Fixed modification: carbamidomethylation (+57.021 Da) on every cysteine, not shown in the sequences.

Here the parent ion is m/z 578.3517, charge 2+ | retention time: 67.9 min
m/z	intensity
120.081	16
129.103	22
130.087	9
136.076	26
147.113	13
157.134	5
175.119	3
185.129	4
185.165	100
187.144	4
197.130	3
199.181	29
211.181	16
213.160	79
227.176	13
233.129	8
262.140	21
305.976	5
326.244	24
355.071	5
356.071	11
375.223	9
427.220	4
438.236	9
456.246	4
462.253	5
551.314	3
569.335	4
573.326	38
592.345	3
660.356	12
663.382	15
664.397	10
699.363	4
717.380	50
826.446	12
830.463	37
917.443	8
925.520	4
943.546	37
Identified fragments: y_1-H2O at 129.103; y_1-NH3 at 130.087; y_1 at 147.113; a_2 at 185.165; internal-IL-CO at 199.181; b_2 at 213.160; internal-IL at 227.176; y_2 at 262.140; b_3 at 326.244; y_3 at 375.223; internal-PTIN(+0.98) at 427.220; y_5 at 573.326; y_6 at 660.356; y_7-H2O at 699.363; y_7 at 717.380; y_8 at 830.463; y_9 at 943.546
Possible peptides: {"VILLGSPTIN(+0.98)K": "99%"}
Calculated monoisotopic mass: 1154.6911 Da
Share of listed intensity explained: 73%
Bonds covered: 8 of 10
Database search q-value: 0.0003
From protein: Anaerobic nitric oxide reductase flavorubredoxin (FlRd) (FlavoRb) (norV, Q18B19)
Position in protein: 306-316
Organism: Clostridioides difficile
Precursor neutral mass: 1154.689 Da
Order not fixed by the main ion series: V1-I2, P7-T8

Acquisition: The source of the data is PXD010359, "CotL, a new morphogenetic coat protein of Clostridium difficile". The biological material was derived from Clostridioides difficile 630. Protein cleavage by trypsin. The measurements used Q Exactive HF as the mass spectrometer and HCD for fragmentation.